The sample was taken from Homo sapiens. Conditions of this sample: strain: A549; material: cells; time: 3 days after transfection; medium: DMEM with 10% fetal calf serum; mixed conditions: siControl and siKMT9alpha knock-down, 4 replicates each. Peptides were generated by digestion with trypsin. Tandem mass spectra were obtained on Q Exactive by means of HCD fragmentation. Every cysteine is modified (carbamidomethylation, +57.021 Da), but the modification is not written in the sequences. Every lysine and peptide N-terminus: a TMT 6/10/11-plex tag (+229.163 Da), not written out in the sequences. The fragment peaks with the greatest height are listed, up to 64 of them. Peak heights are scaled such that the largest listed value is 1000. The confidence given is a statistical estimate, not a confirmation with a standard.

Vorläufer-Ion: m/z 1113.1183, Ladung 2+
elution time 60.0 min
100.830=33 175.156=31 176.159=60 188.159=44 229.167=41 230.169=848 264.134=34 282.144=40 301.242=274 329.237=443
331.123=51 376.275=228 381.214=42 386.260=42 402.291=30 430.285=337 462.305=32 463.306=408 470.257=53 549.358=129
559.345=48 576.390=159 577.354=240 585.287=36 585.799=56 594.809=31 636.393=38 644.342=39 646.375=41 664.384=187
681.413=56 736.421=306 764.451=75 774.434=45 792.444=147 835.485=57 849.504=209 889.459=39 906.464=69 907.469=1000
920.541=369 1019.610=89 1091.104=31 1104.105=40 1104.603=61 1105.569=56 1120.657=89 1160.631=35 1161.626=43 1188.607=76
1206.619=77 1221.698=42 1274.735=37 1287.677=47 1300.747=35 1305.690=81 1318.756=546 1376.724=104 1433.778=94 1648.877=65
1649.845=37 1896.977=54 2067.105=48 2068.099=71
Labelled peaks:
376.275  y1
463.306  y2
576.390  y3
736.421  y4
849.504  y5
920.541  y6
1019.610  y7
1120.657  y8
1221.698  y9
1318.756  y10
1433.778  y11
1648.877  y13
1896.977  y15
329.237  b1
430.285  b2
577.354  b3
664.384  b4
792.444  b5
907.469  b6
1105.569  b8
1206.619  b9
1305.690  b10
1376.724  b11
1649.845  b13
1300.747  y10-H2O
559.345  b3-H2O
646.375  b4-H2O
774.434  b5-H2O
889.459  b6-H2O
1188.607  b9-H2O
1287.677  b10-H2O
301.242  a1
402.291  a2
549.358  a3
636.393  a4
764.451  a5
1104.105  p-H2O(2+)
1104.603  p-NH3(2+)
331.123  internal SQD
470.257  internal PTTVA
230.169  whole tag
Peptide: VTFSQDPTTVALCISK 0.99
Modifications: only the fixed ones; Formula: C93[13C]8H167N21[15N]2O30S; Calculated monoisotopic mass: 2224.2179 Da; Backbone bonds with an ion: 15 of 15; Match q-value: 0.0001; Species: Homo sapiens; Residues whose order the peaks leave open: none